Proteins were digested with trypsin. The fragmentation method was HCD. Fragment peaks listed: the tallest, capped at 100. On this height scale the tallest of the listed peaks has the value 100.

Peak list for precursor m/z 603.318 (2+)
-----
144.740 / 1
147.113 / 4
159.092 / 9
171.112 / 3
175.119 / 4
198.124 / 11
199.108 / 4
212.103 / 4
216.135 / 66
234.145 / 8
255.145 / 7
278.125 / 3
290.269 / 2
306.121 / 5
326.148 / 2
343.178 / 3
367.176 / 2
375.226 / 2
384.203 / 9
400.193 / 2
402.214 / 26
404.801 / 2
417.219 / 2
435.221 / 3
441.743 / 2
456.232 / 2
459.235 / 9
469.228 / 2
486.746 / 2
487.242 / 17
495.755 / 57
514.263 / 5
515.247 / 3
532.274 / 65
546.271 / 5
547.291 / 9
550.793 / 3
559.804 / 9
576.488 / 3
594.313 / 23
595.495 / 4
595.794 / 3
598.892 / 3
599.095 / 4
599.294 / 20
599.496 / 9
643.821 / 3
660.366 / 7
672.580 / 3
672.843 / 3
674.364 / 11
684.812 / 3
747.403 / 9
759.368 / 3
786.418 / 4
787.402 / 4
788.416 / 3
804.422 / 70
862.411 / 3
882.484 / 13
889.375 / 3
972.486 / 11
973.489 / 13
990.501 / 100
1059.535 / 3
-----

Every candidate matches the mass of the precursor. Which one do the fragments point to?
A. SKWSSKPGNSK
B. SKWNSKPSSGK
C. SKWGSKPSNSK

Pick C, SKWGSKPSNSK. Ion types: b and y; matched: 11 for A, 8 for B and 17 for C.

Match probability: 0.99
Matched peaks: y1+ at 147.113, immonium W at 159.092, b2-H2O+ at 198.124, b2-NH3+ at 199.108, b2+ at 216.135, y2+ at 234.145, b3-H2O+ at 384.203, b3+ at 402.214, y4+ at 435.221, b4+ at 459.235, b9++ at 486.746, y9-NH3++ at 487.242, y9++ at 495.755, y5-H2O+ at 514.263, y5-NH3+ at 515.247, y5+ at 532.274, b5+ at 546.271, y10-H2O++ at 550.793, y10++ at 559.804, precursor-H2O++ at 594.313, y6+ at 660.366, b6+ at 674.364, y7+ at 747.403, y8-H2O+ at 786.418, y8-NH3+ at 787.402, y8+ at 804.422, b9+ at 972.486, b9+ isotope at 973.489, y9+ at 990.501